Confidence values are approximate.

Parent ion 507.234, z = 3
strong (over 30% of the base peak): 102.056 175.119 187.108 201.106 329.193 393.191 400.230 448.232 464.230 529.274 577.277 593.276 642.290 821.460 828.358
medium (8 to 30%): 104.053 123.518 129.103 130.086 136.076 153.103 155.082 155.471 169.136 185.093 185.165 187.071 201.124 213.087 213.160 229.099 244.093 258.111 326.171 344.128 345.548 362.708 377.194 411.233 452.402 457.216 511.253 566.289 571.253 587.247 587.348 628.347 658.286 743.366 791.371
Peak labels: 175.12 [y(1) +R] | 393.19 [y(3) +AM[Oxidation]] | 464.23 [y(4) +A] | 593.28 [y(5) +E] | 229.10 [b(2) +MP] | 344.13 [b(3) +D] | 457.22 [b(4) +L] | 571.25 [b(5) +N] | 642.29 [b(6) +A] | 828.36 [b(8) +AD] | 329.19 [y(3)-CH4SO] | 400.23 [y(4)-CH4SO] | 529.27 [y(5)-CH4SO] | 743.37 [y(7)-CH4SO] | 201.11 [a(2)] | 258.11 [internal-AAD] | 326.17 [internal-PDL] | 511.25 [internal-PDLNA] | 102.06 [immonium E] | 104.05 [immonium M]
Top candidate: MPDLNAADVEAAM[Oxidation]R
Confidence: confident, 98%
PTMs: oxidation on M13 | Calculated mass: 1518.6807 Da | Explained intensity: 61% | Backbone bonds with an ion: 10 of 13 | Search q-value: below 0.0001 | Neutral mass: 1518.680 Da | Order not shown by the fragments: M1-P2, A7-D8, A12-M13

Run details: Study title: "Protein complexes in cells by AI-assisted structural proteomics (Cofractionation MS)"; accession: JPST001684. The specimen is from Bacillus subtilis subsp. subtilis str. 168. The sample: strain: 168. Enzyme used for proteolysis: trypsin. MS instrument: Q Exactive.